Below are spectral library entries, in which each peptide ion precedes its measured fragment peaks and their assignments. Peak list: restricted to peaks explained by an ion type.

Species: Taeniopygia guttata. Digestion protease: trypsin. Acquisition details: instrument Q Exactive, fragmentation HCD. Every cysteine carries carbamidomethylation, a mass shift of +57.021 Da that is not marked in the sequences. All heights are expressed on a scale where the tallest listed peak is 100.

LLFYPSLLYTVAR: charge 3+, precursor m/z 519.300
- 112.088:8 <immonium R-NH3>
- 120.081:60 <immonium F>
- 136.076:100 <immonium Y>
- 175.119:34 <y1>
- 199.180:59 <a2>
- 227.175:30 <b2>
- 246.155:8 <y2>
- 280.166:13 <int. PSL-H2O>
- 298.175:9 <int. PSL>
- 345.224:13 <y3>
- 374.241:13 <b3>
- 446.273:60 <y4>
- 537.309:9 <b4>
- 591.327:8 <y5-H2O>
- 609.337:76 <y5>
- 721.382:7 <b6>
- 722.421:33 <y6>
- 1019.589:11 <y9>
Estimated probability: 99%

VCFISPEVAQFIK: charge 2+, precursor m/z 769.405
- 120.081:100 <immonium F>
- 129.102:15 <y1-H2O>
- 130.086:5 <y1-NH3>
- 133.043:8 <immonium C(cam)>
- 147.113:12 <y1>
- 201.124:6 <int. IS>
- 227.103:6 <int. PE>
- 232.111:18 <a2>
- 233.165:32 <int. FI-CO>
- 260.106:95 <b2>
- 260.197:4 <y2>
- 261.160:15 <int. FI>
- 280.111:19 <int. CF-CO>
- 308.106:19 <int. CF>
- 326.171:7 <int. PEV>
- 348.191:7 <int. FIS>
- 407.174:44 <b3>
- 407.265:6 <y3>
- 421.189:10 <int. CFI>
- 525.265:8 <int. PEVAQ>
- 535.322:8 <y4>
- 606.360:14 <y5>
- 672.330:8 <int. PEVAQF>
- 705.431:8 <y6>
- 931.523:50 <y8>
- 1018.557:50 <y9>
- 1131.641:21 <y10>
- 1278.706:27 <y11>
Estimated probability: 99%

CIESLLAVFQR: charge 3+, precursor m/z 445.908
- 120.081:66 <immonium F>
- 175.119:61 <y1>
- 246.126:25 <a2>
- 403.166:19 <b3>
- 450.250:100 <y3>
- 472.180:16 <b4-H2O>
- 490.200:24 <b4>
- 549.313:27 <y4>
- 585.267:16 <b5-H2O>
- 620.350:67 <y5>
Estimated probability: 99%

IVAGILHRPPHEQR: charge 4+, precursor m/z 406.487
- 112.087:4 <immonium R-NH3>
- 157.108:9 <y1-H2O>
- 175.119:37 <y1>
- 185.165:100 <a2>
- 213.160:25 <b2>
- 228.134:19 <int. VAG>
- 242.150:29 <int. AGI>
- 303.177:36 <y2>
- 432.219:7 <y3>
- 447.250:4 <y11^3>
- 460.245:14 <y7^2>
- 528.776:37 <y8^2>
- 670.372:19 <y11^2>
- 705.887:10 <y12^2>
- 763.384:41 <y6>
Estimated probability: 99%

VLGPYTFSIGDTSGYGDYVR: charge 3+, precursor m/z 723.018
- 175.119:61 <y1>
- 185.165:67 <a2>
- 213.160:29 <b2>
- 318.145:18 <int. GPY>
- 437.251:45 <y3>
- 535.248:23 <y4-NH3>
- 552.275:16 <y4>
- 609.299:100 <y5>
- 772.361:48 <y6>
- 829.383:97 <y7>
- 847.436:12 <b8-H2O>
- 916.415:59 <y8>
- 1017.463:21 <y9>
- 1189.510:26 <y11>
Estimated probability: 99%

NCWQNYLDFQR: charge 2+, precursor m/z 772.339
- 120.081:42 <immonium F>
- 133.043:10 <immonium C(cam)>
- 136.076:30 <immonium Y>
- 158.092:9 <y1-NH3>
- 159.092:72 <immonium W>
- 175.119:44 <y1>
- 247.086:23 <a2>
- 258.054:14 <b2-NH3>
- 275.081:100 <b2>
- 303.178:19 <y2>
- 315.144:11 <int. WQ>
- 319.122:13 <int. CW-CO>
- 347.116:7 <int. CW>
- 450.246:58 <y3>
- 461.160:26 <b3>
- 565.273:46 <y4>
- 678.357:50 <y5>
- 841.421:36 <y6>
- 938.433:8 <y7-NH3>
- 955.462:80 <y7>
- 1065.503:10 <y8-H2O>
- 1066.497:36 <y8-NH3>
- 1083.522:58 <y8>
- 1269.601:63 <y9>
Estimated probability: 99%